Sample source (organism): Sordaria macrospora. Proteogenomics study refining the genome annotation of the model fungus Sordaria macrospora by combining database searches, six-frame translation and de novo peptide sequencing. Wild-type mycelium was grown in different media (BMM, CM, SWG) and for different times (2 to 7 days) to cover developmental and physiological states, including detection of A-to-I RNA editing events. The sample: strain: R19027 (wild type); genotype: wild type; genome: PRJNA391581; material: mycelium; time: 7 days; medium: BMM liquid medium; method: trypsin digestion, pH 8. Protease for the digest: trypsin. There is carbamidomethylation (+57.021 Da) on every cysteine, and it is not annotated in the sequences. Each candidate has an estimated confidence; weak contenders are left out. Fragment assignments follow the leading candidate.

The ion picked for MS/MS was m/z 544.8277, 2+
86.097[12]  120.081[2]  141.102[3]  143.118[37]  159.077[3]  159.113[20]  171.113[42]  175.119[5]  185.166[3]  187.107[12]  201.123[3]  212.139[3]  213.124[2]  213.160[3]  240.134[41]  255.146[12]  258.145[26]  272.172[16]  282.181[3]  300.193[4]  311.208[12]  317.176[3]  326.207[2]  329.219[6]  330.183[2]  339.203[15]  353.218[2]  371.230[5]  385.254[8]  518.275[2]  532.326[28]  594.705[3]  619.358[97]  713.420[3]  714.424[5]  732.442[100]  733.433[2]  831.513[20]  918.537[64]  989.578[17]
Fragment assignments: y1 +R (175.119), y2 +P (272.172), y3 +L (385.254), y4 +F (532.326), y5 +S (619.358), y6 +L (732.442), y7 +V (831.513), y8 +S (918.537), y9 +A (989.578), b2 +VA (171.113), b3 +S (258.145), y2-NH3 (255.146), y6-H2O (714.424), b3-H2O (240.134), b4-H2O (339.203), a2 (143.118), internal-AS (159.077), internal-SV-CO (159.113), internal-VL-CO (185.166), internal-SV (187.107), internal-LS (201.123), internal-VL (213.160), internal-SVL-H2O (282.181), internal-SVL (300.193), internal-ASVL (371.230), imm. L/I (86.097), imm. F (120.081)
Candidate peptides:
1. VASVLSFLPR - 99%
Modified residues: none; Molecular formula: C51H85N13O13; Error: +1.7 ppm; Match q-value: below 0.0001; Neutral mass: 1087.641 Da